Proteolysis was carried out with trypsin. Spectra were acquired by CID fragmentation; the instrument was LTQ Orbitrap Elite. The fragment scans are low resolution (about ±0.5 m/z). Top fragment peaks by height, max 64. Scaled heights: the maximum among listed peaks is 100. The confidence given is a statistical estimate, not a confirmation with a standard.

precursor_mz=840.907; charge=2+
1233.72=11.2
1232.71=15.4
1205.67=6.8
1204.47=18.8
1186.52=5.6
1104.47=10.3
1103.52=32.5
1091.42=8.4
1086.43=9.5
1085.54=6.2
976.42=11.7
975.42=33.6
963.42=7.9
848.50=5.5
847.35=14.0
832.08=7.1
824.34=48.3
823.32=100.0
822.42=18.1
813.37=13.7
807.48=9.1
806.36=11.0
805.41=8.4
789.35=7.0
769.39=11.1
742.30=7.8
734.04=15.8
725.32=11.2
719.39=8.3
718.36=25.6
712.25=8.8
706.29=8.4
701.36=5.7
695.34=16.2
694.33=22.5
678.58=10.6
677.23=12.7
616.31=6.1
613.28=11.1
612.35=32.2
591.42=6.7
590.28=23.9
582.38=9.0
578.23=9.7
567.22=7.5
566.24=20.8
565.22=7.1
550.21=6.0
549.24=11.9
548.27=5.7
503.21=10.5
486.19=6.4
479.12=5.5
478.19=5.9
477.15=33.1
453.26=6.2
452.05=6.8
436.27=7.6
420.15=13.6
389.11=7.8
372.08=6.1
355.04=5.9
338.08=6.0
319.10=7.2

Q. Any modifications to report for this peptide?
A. No reportable modification.

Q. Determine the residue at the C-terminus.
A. Lysine, symbol K.

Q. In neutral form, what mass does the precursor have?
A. The value is 1679.799 Da, the product of (m/z − 1.00728) and 2.

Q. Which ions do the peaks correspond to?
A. 319.10 is y3 +TAK, 420.15 is y4 +T, 477.15 is y5 +G, 590.28 is y6 +L, 718.36 is y7 +Q, 847.35 is y8 +E, 975.42 is y9 +Q, 1103.52 is y10 +Q, 734.04 is y13 2+ +SFE, 578.23 is b5, 706.29 is b6 +Q, 963.42 is b8 +QE, 1091.42 is b9 +Q, 1204.47 is b10 +L, 701.36 is y7-NH3, 1085.54 is y10-H2O, 1086.43 is y10-NH3, 1186.52 is b10-H2O, 478.19 is y5 M+1, 591.42 is y6 M+1, 719.39 is y7 M+1, 848.50 is y8 M+1, 976.42 is y9 M+1, 1104.47 is y10 M+1

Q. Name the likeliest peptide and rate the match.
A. VDSFEQQEQLGTTAK
ID confidence: 0.99

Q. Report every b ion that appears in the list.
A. b5, b6, b8, b9 and b10.